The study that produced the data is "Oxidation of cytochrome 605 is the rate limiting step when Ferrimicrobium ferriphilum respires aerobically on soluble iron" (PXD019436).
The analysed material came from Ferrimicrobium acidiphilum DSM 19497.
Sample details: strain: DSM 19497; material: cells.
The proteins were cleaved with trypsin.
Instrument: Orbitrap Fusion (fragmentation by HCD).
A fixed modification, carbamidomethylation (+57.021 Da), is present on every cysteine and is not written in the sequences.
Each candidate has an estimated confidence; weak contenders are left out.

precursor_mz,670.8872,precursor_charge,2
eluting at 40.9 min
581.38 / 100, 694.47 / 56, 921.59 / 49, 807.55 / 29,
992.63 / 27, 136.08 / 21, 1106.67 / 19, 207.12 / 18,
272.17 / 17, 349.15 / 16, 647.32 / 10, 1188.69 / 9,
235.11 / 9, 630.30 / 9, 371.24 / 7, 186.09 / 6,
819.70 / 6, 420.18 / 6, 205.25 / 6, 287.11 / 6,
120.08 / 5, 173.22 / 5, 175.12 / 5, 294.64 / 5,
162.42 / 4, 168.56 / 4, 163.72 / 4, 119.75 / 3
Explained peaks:
175.12	y1
272.17	y2
371.24	y3
581.38	y5
694.47	y6
807.55	y7
921.59	y8
992.63	y9
1106.67	y10
235.11	b2
349.15	b3
647.32	b6
630.30	b6-NH3
207.12	a2
186.09	internal-AN
136.08	imm. Y
First choice: YANANLLPLVPR
Confidence: 0.99
PTMs: none
Calculated monoisotopic mass: 1339.7612 Da
Precursor error: -1.0 ppm
Source protein: Putative FAD-linked oxidoreductase (FEAC_13410, A0A0D8FV77)
Neutral mass: 1339.760 Da
Order taken from the database: Y1-A2, P8-L9